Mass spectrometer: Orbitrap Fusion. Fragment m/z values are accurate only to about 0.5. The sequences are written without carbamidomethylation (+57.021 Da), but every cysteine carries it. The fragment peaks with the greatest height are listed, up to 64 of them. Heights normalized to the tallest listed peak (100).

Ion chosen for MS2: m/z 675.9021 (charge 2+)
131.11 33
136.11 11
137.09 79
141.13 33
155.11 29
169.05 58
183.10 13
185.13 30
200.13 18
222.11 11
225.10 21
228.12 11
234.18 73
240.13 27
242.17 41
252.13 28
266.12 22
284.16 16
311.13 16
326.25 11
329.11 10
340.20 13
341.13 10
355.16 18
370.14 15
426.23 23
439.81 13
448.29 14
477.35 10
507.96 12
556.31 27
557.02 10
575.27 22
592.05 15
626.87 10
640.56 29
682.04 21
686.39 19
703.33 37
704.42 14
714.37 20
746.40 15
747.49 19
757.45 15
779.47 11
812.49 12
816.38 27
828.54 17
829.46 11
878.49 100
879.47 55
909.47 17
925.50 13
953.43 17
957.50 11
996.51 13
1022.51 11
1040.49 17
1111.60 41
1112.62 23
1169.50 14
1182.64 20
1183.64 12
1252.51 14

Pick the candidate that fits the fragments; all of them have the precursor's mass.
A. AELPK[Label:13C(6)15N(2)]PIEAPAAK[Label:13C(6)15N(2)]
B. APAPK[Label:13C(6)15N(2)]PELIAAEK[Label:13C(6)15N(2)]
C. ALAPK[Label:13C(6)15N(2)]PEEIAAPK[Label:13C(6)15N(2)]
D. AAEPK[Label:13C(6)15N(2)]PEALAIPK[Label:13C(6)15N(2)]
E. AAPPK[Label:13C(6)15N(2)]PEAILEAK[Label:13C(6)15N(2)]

B, i.e. APAPK[Label:13C(6)15N(2)]PELIAAEK[Label:13C(6)15N(2)]. Matches among the b and y ions: 4 for A, 18 for B, 5 for C, 4 for D and 11 for E.

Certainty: secure, 99%
Marked peaks:
| m/z | ion |
|---|---|
| 155.11 | y(1) +K[Label:13C(6)15N(2)] |
| 284.16 | y(2) +E |
| 355.16 | y(3) +A |
| 426.23 | y(4) +A |
| 878.49 | y(8) |
| 439.81 | y(8)^2+ |
| 507.96 | y(9)^2+ +K[Label:13C(6)15N(2)] |
| 1111.60 | y(10) +P |
| 556.31 | y(10)^2+ |
| 1182.64 | y(11) +A |
| 592.05 | y(11)^2+ |
| 640.56 | y(12)^2+ +P |
| 169.05 | b(2) +AP |
| 240.13 | b(3) +A |
| 812.49 | b(8) |
| 925.50 | b(9) +I |
| 996.51 | b(10) +A |
| 137.09 | y(1)-H2O |
| 266.12 | y(2)-H2O |
| 222.11 | b(3)-H2O |
| 141.13 | a(2) |
| 879.47 | y(8) M+1 |
| 1112.62 | y(10) M+1 |
| 1183.64 | y(11) M+1 |